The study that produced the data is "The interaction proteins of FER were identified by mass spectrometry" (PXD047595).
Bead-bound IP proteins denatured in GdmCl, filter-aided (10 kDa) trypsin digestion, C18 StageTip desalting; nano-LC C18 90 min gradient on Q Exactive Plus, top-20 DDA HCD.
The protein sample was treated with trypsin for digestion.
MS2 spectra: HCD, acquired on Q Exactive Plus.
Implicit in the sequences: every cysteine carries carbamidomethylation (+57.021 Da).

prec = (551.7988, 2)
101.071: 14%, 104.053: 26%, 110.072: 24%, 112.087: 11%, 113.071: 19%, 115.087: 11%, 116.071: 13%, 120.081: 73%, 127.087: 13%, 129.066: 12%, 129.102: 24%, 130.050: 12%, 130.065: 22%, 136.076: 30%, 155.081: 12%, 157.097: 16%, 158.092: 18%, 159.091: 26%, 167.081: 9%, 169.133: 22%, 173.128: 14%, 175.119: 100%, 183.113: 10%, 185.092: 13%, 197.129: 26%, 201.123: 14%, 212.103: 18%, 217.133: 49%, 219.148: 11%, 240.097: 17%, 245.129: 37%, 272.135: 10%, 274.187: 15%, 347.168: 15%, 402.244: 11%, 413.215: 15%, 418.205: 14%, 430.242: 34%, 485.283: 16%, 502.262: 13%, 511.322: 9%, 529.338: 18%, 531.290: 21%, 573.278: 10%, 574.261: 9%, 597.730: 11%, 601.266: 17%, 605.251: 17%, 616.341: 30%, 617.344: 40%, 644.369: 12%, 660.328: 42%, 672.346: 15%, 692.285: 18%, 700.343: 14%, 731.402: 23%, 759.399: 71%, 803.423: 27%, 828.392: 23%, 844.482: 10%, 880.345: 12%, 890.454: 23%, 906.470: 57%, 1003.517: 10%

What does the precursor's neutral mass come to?
Multiplying (m/z − 1.00728) by 2 gives a neutral mass of 1101.583 Da.

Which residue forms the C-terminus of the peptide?
Arginine, written R.

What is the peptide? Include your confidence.
VPFVEEQVR, 99%

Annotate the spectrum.
y(1) 175.119
y(2) 274.187
y(3) 402.244
y(4) 531.290
y(5) 660.328
y(6) 759.399
y(7) 906.470
y(8) 1003.517
y(8)(2+) 502.262
b(2) 197.129
y(1)-17 158.092
a(2) 169.133
immonium Q 101.071
immonium R-17 112.087
immonium F 120.081

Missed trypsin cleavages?
Count: 0.

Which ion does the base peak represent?
The peak at m/z 175.119 is the ion y(1), which here means the last residue (R), charge 1+.